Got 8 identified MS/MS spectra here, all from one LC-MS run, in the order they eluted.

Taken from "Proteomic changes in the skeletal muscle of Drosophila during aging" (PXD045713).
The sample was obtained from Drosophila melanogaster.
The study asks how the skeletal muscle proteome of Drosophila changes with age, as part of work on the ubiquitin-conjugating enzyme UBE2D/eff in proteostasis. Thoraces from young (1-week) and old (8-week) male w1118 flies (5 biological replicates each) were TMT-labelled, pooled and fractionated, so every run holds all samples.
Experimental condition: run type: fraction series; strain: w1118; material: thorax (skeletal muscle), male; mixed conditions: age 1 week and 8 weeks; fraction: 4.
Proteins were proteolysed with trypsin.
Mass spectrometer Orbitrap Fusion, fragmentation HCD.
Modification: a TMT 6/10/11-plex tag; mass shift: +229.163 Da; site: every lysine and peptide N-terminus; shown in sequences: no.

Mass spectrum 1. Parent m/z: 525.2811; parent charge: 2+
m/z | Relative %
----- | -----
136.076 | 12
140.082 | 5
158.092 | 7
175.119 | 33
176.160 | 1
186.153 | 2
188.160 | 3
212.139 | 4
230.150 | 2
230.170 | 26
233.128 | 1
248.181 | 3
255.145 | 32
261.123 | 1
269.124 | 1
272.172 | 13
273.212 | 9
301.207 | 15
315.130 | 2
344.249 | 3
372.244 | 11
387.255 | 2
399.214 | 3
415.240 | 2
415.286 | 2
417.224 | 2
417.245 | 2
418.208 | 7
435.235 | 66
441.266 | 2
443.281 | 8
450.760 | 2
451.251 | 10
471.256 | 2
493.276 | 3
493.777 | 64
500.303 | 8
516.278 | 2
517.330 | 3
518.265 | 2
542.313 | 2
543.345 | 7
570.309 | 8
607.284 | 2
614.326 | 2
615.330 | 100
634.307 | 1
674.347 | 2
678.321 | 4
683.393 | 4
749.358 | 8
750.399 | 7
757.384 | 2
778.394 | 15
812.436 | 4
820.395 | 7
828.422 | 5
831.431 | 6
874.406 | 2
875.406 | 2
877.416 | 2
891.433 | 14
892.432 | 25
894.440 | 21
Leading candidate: AAAGDYPR
Estimated confidence: confident
Competing matches: none
Calculated monoisotopic mass: 1048.5504 Da
Neutral mass: 1048.548 Da
Annotated peaks: immonium Y = 136.076; y1-NH3+ = 158.092; y1+ = 175.119; whole tag = 230.170; int YP-CO = 233.128; y2-NH3+ = 255.145; int YP = 261.123; y2+ = 272.172; a1+ = 273.212; b1+ = 301.207; int AAGD = 315.130; a2+ = 344.249; b2+ = 372.244; a3+ = 415.286; y3-H2O+ = 417.224; y3-NH3+ = 418.208; y3+ = 435.235; b3+ = 443.281; b4+ = 500.303; precursor-H2O++ = 516.278; y5+ = 607.284; b5+ = 615.330; y6+ = 678.321; y7+ = 749.358; a6+ = 750.399; b6+ = 778.394

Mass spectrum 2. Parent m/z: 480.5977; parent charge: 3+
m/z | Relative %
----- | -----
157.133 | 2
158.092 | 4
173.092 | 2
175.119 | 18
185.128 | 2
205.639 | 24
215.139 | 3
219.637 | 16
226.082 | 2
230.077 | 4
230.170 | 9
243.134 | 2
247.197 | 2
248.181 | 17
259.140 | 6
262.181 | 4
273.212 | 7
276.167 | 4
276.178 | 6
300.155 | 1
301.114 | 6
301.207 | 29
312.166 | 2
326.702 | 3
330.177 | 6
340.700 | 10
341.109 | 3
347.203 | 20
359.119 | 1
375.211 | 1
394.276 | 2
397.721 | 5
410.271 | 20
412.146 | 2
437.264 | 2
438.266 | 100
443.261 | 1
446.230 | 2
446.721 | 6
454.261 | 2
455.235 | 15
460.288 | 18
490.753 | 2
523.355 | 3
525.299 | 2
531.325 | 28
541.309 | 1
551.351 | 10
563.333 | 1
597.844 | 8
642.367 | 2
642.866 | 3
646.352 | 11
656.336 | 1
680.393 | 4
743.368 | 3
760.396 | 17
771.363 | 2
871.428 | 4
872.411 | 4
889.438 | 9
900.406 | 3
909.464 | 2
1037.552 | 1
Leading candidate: AHLENDAIATR
Estimated confidence: confident
Competing matches: none
Calculated monoisotopic mass: 1438.7731 Da
Neutral mass: 1438.771 Da
Annotated peaks: int AI-CO = 157.133; y1-NH3+ = 158.092; int AT = 173.092; y1+ = 175.119; int AI = 185.128; int LE-CO = 215.139; b2++ = 219.637; int ND = 230.077; whole tag = 230.170; int LE = 243.134; y2-NH3+ = 259.140; a1+ = 273.212; y2+ = 276.167; b3++ = 276.178; int DAI = 300.155; int NDA = 301.114; b1+ = 301.207; y3-NH3+ = 330.177; b4++ = 340.700; int END-H2O = 341.109; y3+ = 347.203; int END = 359.119; b5++ = 397.721; a2+ = 410.271; b2+ = 438.266; y4-NH3+ = 443.261; b6-H2O++ = 446.230; b6-NH3++ = 446.721; b6++ = 455.235; y4+ = 460.288; b7++ = 490.753; a3+ = 523.355; y5+ = 531.325; b3+ = 551.351; y6+ = 646.352; b4+ = 680.393; y7-NH3+ = 743.368; y7+ = 760.396; y8-H2O+ = 871.428; y8-NH3+ = 872.411; y8+ = 889.438; b6+ = 909.464

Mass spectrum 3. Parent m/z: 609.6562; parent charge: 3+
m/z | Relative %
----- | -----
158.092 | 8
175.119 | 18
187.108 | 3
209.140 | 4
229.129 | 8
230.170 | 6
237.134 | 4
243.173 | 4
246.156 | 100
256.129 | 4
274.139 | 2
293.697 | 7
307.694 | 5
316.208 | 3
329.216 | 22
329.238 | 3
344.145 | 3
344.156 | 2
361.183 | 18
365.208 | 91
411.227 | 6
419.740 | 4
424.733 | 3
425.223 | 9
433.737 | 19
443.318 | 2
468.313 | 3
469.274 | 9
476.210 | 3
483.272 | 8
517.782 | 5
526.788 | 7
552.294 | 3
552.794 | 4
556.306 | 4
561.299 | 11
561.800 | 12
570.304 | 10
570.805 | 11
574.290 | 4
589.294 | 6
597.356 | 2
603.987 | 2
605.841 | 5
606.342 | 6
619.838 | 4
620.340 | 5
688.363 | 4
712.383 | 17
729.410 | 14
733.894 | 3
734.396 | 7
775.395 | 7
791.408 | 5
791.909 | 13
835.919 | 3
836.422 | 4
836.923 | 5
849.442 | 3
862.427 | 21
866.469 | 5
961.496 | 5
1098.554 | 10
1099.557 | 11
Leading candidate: VREDHVSSVLDDAR
Estimated confidence: confident
Competing matches: none
Calculated monoisotopic mass: 1825.9485 Da
Neutral mass: 1825.947 Da
Annotated peaks: y1-NH3+ = 158.092; y1+ = 175.119; int VS = 187.108; int HV-CO = 209.140; y2-NH3+ = 229.129; whole tag = 230.170; int HV = 237.134; b2++ = 243.173; y2+ = 246.156; int VSS-H2O = 256.129; int VSS = 274.139; b3++ = 307.694; b1+ = 329.238; int LDD = 344.145; y3-NH3+ = 344.156; y3+ = 361.183; b4++ = 365.208; b5-H2O++ = 424.733; b5-NH3++ = 425.223; b5++ = 433.737; b2-NH3+ = 468.313; y4+ = 476.210; b6++ = 483.272; b7-H2O++ = 517.782; b7++ = 526.788; b8-H2O++ = 561.299; b8-H2O++ isotope = 561.800; b8++ = 570.304; b8++ isotope = 570.805; y5+ = 589.294; b3-NH3+ = 597.356; precursor-NH3+++ = 603.987; b9++ = 619.838; b9++ isotope = 620.340; y6+ = 688.363; b4-NH3+ = 712.383; b4+ = 729.410; b11++ = 733.894; y7+ = 775.395; b12++ = 791.408; b5-NH3+ = 849.442; y8+ = 862.427; b5+ = 866.469; y9+ = 961.496; y10+ = 1098.554; y10+ isotope = 1099.557

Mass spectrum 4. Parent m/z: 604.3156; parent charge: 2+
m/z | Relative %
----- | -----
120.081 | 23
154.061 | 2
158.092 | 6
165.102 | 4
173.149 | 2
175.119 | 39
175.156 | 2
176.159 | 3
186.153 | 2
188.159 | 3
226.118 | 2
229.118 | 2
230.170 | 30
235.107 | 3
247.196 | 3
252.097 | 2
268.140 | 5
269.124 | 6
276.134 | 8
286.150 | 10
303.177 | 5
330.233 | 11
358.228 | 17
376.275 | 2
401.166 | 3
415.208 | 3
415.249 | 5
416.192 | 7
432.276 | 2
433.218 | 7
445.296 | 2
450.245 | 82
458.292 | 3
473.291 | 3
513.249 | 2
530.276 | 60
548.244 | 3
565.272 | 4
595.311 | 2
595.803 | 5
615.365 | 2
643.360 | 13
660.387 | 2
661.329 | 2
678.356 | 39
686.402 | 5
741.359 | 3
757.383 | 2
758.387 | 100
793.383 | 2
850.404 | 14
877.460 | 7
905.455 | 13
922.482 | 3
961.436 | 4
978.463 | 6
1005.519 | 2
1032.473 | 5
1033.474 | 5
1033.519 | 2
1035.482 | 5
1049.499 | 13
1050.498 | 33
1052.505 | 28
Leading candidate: QGDLDFQR
Estimated confidence: confident
Competing matches: none
Calculated monoisotopic mass: 1206.6196 Da
Neutral mass: 1206.617 Da
Annotated peaks: immonium F = 120.081; y1-NH3+ = 158.092; y1+ = 175.119; int DL = 229.118; whole tag = 230.170; int FQ = 276.134; y2-NH3+ = 286.150; y2+ = 303.177; a1+ = 330.233; b1+ = 358.228; int GDLD = 401.166; b2+ = 415.249; y3-NH3+ = 433.218; y3+ = 450.245; b3-NH3+ = 513.249; b3+ = 530.276; y4-NH3+ = 548.244; y4+ = 565.272; precursor-H2O++ = 595.311; precursor-NH3++ = 595.803; a4+ = 615.365; b4+ = 643.360; y5-NH3+ = 661.329; y5+ = 678.356; b5-NH3+ = 741.359; b5+ = 758.387; y6+ = 793.383; y7+ = 850.404; a6+ = 877.460; b6+ = 905.455; a7+ = 1005.519; b7+ = 1033.519

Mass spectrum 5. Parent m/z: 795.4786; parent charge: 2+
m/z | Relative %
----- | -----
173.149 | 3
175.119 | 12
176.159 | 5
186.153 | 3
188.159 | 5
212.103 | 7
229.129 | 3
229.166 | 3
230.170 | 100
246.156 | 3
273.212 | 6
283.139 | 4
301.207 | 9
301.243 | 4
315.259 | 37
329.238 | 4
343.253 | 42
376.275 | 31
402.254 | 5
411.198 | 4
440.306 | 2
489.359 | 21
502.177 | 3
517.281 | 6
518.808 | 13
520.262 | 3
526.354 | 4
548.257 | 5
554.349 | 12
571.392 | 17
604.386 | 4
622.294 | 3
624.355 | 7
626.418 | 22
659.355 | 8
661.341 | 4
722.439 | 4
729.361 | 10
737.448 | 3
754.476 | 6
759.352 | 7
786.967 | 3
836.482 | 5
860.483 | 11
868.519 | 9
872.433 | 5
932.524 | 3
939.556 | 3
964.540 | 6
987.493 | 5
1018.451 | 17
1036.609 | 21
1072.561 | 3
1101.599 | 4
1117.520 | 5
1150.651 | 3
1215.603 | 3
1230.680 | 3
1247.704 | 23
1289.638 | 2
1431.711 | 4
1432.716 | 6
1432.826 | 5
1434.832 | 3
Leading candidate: LPNPANQHLK
Estimated confidence: confident
Competing matches: none
Calculated monoisotopic mass: 1588.9455 Da
Neutral mass: 1588.943 Da
Annotated peaks: int PN = 212.103; whole tag = 230.170; int NPA = 283.139; a1+ = 315.259; b1+ = 343.253; y1+ = 376.275; int PANQ = 411.198; b2+ = 440.306; y2+ = 489.359; y7++ = 518.808; a3+ = 526.354; int PANQH = 548.257; b3+ = 554.349; int PNPANQ = 622.294; y9++ = 624.355; y3+ = 626.418; int PANQHL = 661.341; b5+ = 722.439; y4-NH3+ = 737.448; y4+ = 754.476; precursor-NH3++ = 786.967; b6+ = 836.482; y5+ = 868.519; y6+ = 939.556; b7+ = 964.540; y7+ = 1036.609; b8+ = 1101.599; y8+ = 1150.651; y9-NH3+ = 1230.680; y9+ = 1247.704

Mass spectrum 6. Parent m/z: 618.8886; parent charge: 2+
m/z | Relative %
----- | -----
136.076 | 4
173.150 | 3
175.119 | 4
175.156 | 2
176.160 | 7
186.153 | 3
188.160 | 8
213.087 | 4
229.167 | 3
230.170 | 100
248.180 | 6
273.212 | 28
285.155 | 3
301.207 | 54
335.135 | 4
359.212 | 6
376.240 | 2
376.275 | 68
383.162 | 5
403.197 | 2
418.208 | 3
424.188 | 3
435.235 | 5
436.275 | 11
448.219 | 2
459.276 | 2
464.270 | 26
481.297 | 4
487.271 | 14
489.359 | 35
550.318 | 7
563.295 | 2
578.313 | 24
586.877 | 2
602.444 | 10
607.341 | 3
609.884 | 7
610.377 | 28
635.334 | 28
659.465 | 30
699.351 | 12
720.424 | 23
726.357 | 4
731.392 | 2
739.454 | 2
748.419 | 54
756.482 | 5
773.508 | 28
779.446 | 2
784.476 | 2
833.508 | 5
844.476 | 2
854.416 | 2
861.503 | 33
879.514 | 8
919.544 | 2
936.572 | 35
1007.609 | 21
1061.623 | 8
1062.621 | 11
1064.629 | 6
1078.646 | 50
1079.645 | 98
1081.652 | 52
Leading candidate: AYNGLIK
Estimated confidence: confident
Competing matches: none
Calculated monoisotopic mass: 1235.7644 Da
Neutral mass: 1235.763 Da
Annotated peaks: immonium Y = 136.076; whole tag = 230.170; a1+ = 273.212; int NGL = 285.155; b1+ = 301.207; int YNG = 335.135; y1+ = 376.275; a2+ = 436.275; int YNGL = 448.219; b2+ = 464.270; y2+ = 489.359; a3+ = 550.318; b3+ = 578.313; y3+ = 602.444; a4+ = 607.341; precursor-H2O++ = 609.884; precursor-NH3++ = 610.377; b4+ = 635.334; y4+ = 659.465; a5+ = 720.424; b5-NH3+ = 731.392; b5+ = 748.419; y5-NH3+ = 756.482; y5+ = 773.508; a6+ = 833.508; b6-NH3+ = 844.476; b6+ = 861.503; y6-NH3+ = 919.544; y6+ = 936.572

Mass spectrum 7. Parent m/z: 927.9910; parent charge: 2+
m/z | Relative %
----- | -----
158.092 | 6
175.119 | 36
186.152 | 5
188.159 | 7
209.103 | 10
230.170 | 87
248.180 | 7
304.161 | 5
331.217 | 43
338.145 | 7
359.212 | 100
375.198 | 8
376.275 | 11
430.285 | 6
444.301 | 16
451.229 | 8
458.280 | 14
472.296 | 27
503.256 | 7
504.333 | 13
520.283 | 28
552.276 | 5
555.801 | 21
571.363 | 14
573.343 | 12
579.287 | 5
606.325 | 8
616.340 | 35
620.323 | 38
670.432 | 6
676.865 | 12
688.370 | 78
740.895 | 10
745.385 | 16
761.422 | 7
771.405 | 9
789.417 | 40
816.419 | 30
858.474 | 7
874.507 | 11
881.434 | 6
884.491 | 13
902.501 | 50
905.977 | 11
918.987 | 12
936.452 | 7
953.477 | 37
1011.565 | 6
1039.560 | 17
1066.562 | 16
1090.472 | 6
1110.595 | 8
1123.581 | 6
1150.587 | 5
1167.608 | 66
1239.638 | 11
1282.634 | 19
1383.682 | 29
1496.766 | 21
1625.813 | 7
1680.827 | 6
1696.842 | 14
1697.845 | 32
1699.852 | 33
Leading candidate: EITDTLHAELQAER
Estimated confidence: confident
Competing matches: none
Calculated monoisotopic mass: 1853.9686 Da
Neutral mass: 1853.967 Da
Annotated peaks: y1-NH3+ = 158.092; y1+ = 175.119; int HA = 209.103; whole tag = 230.170; y2+ = 304.161; a1+ = 331.217; int HAE = 338.145; b1+ = 359.212; y3+ = 375.198; a2+ = 444.301; int LHAE = 451.229; b2+ = 472.296; y4+ = 503.256; b7++ = 520.283; b8++ = 555.801; b3+ = 573.343; y5+ = 616.340; b9++ = 620.323; b10++ = 676.865; b4+ = 688.370; b11++ = 740.895; y6+ = 745.385; a5+ = 761.422; b5-H2O+ = 771.405; b5+ = 789.417; y7+ = 816.419; a6+ = 874.507; b6-H2O+ = 884.491; b6+ = 902.501; precursor-H2O++ = 918.987; y8-NH3+ = 936.452; y8+ = 953.477; a7+ = 1011.565; b7+ = 1039.560; y9+ = 1066.562; b8+ = 1110.595; y10-NH3+ = 1150.587; y10+ = 1167.608; b9+ = 1239.638; y11+ = 1282.634; y12+ = 1383.682; y13+ = 1496.766

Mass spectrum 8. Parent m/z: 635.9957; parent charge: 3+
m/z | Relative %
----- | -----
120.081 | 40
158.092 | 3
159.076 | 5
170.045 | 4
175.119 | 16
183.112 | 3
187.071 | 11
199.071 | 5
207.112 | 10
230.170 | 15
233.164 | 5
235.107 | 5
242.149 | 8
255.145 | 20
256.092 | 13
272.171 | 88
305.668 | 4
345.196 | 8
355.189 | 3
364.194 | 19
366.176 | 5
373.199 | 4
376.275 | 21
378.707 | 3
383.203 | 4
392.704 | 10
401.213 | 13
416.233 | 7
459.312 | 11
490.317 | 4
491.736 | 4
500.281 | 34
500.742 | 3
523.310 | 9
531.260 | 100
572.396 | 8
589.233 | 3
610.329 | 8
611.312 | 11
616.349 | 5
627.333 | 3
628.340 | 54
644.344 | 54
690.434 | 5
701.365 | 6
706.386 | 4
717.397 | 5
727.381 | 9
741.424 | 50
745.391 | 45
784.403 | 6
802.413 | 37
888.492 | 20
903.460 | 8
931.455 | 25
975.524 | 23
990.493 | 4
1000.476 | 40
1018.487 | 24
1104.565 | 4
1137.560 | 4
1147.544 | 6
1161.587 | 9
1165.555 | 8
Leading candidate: DADLTGESFLQVEPR
Estimated confidence: confident
Competing matches: none
Calculated monoisotopic mass: 1904.9683 Da
Neutral mass: 1904.965 Da
Annotated peaks: immonium F = 120.081; y1-NH3+ = 158.092; int TG = 159.076; y1+ = 175.119; int AD = 187.071; int SF-CO = 207.112; whole tag = 230.170; int SF = 235.107; int LQ = 242.149; y2-NH3+ = 255.145; y2+ = 272.171; y5-H2O++ = 305.668; b1+ = 345.196; y3-H2O+ = 383.203; y3+ = 401.213; b2+ = 416.233; y4+ = 500.281; b3+ = 531.260; y5-H2O+ = 610.329; y5-NH3+ = 611.312; a4+ = 616.349; y5+ = 628.340; b4+ = 644.344; a5+ = 717.397; b5-H2O+ = 727.381; y6+ = 741.424; b5+ = 745.391; b6-H2O+ = 784.403; b6+ = 802.413; y7+ = 888.492; a7+ = 903.460; b7+ = 931.455; y8+ = 975.524; a8+ = 990.493; b8-H2O+ = 1000.476; b8+ = 1018.487; y9+ = 1104.565; a9+ = 1137.560; b9-H2O+ = 1147.544; y10+ = 1161.587; b9+ = 1165.555